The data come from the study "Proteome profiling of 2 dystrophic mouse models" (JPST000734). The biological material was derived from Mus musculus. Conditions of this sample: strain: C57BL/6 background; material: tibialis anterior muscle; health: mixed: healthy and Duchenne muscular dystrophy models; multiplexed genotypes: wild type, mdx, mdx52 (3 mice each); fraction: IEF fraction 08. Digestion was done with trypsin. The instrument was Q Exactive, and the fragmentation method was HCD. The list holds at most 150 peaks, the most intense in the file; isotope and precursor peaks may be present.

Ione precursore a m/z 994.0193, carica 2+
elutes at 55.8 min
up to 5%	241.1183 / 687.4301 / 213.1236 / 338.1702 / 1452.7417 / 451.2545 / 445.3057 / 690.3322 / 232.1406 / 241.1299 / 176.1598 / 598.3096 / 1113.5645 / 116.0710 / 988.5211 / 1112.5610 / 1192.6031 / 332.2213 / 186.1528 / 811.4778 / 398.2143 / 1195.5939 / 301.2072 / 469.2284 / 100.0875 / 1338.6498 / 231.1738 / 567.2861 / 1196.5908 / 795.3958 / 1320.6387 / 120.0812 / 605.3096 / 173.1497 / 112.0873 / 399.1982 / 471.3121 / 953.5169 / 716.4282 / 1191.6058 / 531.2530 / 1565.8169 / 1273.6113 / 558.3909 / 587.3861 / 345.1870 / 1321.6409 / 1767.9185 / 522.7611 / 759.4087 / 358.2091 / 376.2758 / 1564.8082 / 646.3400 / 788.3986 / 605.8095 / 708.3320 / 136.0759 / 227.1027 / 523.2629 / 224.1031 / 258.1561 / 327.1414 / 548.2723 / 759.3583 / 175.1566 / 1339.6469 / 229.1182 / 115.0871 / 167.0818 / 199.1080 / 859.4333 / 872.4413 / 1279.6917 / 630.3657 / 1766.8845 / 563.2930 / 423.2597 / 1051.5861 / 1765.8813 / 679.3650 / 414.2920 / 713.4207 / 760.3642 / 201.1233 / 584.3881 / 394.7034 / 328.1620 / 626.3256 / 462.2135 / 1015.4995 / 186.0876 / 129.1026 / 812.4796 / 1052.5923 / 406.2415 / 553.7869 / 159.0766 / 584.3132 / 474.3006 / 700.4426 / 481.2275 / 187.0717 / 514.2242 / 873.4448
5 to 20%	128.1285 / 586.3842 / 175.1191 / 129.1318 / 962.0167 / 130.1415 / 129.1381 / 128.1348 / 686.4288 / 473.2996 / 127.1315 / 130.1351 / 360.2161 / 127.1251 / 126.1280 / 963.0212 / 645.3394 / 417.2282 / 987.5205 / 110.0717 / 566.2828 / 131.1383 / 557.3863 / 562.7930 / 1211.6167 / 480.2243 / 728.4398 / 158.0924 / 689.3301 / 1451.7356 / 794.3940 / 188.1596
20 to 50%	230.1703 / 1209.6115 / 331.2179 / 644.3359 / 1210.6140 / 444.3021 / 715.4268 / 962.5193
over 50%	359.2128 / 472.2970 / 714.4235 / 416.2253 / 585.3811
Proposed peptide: [TMT6plex]-EILEPPE[Methyl]IDLDASM[Oxidation]R
Reliability: very likely
Modifications: a TMT 6/10/11-plex tag on the N-terminus, methylation on E7 and oxidation on M14
Mass error: +2.9 ppm
Share of listed intensity explained: 84%
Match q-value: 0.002
Protein: Titin (Ttn, A2ASS6)
Measured neutral mass: 1986.024 Da
Residues whose order the peaks leave open: P6-E7, I8-D9, L10-D11, A12-M14
Ion assignments: 112.0873 is imm(R-NH3), 126.1280 is tag reporter, 127.1251 is tag reporter, 127.1315 is tag reporter, 128.1285 is tag reporter, 128.1348 is tag reporter, 129.1318 is tag reporter, 129.1381 is tag reporter, 130.1351 is tag reporter, 130.1415 is tag reporter, 131.1383 is tag reporter, 158.0924 is y1-NH3, 159.0766 is internal AS, 175.1191 is y1, 187.0717 is internal DA, 199.1080 is internal EP-CO, 201.1233 is internal ID-CO, 213.1236 is internal PE[Methyl]-CO, 227.1027 is internal EP, 229.1182 is internal ID, 230.1703 is whole tag, 231.1738 is whole tag isotope, 241.1183 is internal PE[Methyl], 258.1561 is y2-CH4SO, 331.2179 is a1, 332.2213 is a1 isotope, 338.1702 is internal PPE[Methyl], 345.1870 is y3-CH4SO, 359.2128 is b1, 360.2161 is b1 isotope, 416.2253 is y4-CH4SO, 417.2282 is y4-CH4SO isotope, 444.3021 is a2, 445.3057 is a2 isotope, 451.2545 is internal PPE[Methyl]I, 462.2135 is y4-H2O, 469.2284 is internal PE[Methyl]ID, 472.2970 is b2, 473.2996 is b2 isotope, 474.3006 is b2 2nd isotope, 480.2243 is y4, 481.2275 is y4 isotope, 531.2530 is y9-H2O++, 557.3863 is a3, 558.3909 is a3 isotope, 566.2828 is internal PPE[Methyl]ID, 567.2861 is internal PPE[Methyl]ID isotope, 585.3811 is b3, 586.3842 is b3 isotope, 587.3861 is b3 2nd isotope, 644.3359 is y6-CH4SO, 645.3394 is y6-CH4SO isotope, 646.3400 is y6-CH4SO 2nd isotope, 679.3650 is internal PPE[Methyl]IDL, 686.4288 is a4, 687.4301 is a4 isotope, 708.3320 is y6, 714.4235 is b4, 715.4268 is b4 isotope, 716.4282 is b4 2nd isotope, 759.3583 is y7-CH4SO, 760.3642 is y7-CH4SO isotope, 811.4778 is b5, 812.4796 is b5 isotope, 872.4413 is y8-CH4SO, 873.4448 is y8-CH4SO isotope, 962.0167 is precursor-CH4SO++, 962.5193 is precursor-CH4SO++ isotope, 963.0212 is precursor-CH4SO++ 2nd isotope, 1015.4995 is y9-CH4SO, 1051.5861 is b7, 1052.5923 is b7 isotope, 1112.5610 is y10-CH4SO, 1113.5645 is y10-CH4SO isotope, 1209.6115 is y11-CH4SO, 1210.6140 is y11-CH4SO isotope, 1211.6167 is y11-CH4SO 2nd isotope, 1273.6113 is y11, 1279.6917 is b9, 1338.6498 is y12-CH4SO, 1339.6469 is y12-CH4SO isotope, 1451.7356 is y13-CH4SO, 1452.7417 is y13-CH4SO isotope